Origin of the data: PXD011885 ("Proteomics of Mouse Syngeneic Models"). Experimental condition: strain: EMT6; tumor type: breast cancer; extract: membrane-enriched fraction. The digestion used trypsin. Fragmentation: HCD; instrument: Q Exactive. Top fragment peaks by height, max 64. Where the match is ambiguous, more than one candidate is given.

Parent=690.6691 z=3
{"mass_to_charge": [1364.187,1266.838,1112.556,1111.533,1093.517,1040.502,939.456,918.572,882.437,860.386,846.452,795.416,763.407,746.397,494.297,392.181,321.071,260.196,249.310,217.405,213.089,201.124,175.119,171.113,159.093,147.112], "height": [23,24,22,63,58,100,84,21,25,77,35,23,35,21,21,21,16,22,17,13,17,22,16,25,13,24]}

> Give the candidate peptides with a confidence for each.
LGVTDDGMAVATGSWDSFLK, probability 99%

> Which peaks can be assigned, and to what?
[(147.11, "y1+"), (159.09, "immonium W"), (171.11, "b2+"), (201.12, "int VT"), (260.20, "y2+"), (494.30, "y4+"), (860.39, "b9+"), (882.44, "y7+"), (939.46, "y8+"), (1040.50, "y9+"), (1093.52, "y10-H2O+"), (1111.53, "y10+")]